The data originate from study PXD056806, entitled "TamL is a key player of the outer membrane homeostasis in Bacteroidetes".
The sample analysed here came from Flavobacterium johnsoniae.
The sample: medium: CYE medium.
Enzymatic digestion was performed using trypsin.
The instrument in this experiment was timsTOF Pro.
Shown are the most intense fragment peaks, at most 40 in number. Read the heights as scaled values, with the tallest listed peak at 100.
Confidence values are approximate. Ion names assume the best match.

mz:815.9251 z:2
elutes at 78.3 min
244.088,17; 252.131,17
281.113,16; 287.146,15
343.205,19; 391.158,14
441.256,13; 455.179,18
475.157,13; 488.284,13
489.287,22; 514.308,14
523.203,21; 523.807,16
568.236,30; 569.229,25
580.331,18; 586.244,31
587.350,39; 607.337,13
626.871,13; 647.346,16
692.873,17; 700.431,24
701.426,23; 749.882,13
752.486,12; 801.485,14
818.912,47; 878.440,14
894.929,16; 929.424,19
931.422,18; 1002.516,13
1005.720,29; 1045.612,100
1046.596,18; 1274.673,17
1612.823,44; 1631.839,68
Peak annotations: 455.179 b(4)-NH3, 488.284 y(4), 514.308 y(9)-H2O(2+), 568.236 b(5)-H2O, 569.229 b(5)-NH3, 580.331 y(10)(2+), 586.244 b(5), 587.350 y(5), 700.431 y(6), 801.485 y(7), 931.422 b(8), 1045.612 y(9), 1274.673 y(11)
Best candidate: ENIDNPFTIVELAR - very high, 99%
Mods: none | Elemental formula: C72H115N19O24 | Monoisotopic mass: 1629.8362 Da | Error: -0.4 ppm | Explained intensity: 39% | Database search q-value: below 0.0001 | Source protein: Transcriptional regulator, AraC family (SAMN05444388_104269, A0A1M5MRK7) | Protein's organism: Flavobacterium johnsoniae | Residues whose order the peaks leave open: E1-I3, P6-F7, E11-R14